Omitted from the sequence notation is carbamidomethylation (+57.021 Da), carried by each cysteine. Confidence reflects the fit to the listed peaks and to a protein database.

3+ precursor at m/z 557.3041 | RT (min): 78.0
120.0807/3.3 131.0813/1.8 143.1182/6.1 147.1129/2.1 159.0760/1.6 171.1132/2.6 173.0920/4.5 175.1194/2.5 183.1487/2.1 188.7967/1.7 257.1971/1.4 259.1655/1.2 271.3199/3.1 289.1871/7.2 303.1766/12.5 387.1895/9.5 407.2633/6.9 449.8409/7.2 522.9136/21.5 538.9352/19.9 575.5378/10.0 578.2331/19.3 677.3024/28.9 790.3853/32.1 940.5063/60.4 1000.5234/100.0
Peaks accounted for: {"175.1194": "y1 +R", "303.1766": "y2 +Q", "578.2331": "y4 +CD", "677.3024": "y5 +V", "790.3853": "y6 +L", "1000.5234": "y8 +PI", "171.1132": "b2 +AV", "143.1182": "a2", "131.0813": "int SA-CO", "159.0760": "int SA", "387.1895": "int SALD"}
Possible sequences:
* AVSALDIPILVCDQR: secure
PTMs: only the fixed ones | Molecular formula: C72H124N20O23S | Intensity explained: 59% | Observed mass: 1668.890 Da

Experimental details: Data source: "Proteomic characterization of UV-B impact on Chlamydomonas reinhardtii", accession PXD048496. The sample was sourced from Chlamydomonas reinhardtii. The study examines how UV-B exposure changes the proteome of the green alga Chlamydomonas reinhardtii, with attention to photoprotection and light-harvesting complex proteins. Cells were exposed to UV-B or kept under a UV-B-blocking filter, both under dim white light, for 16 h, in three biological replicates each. The peptides result from digestion with trypsin. Note that the instrument was Q Exactive HF.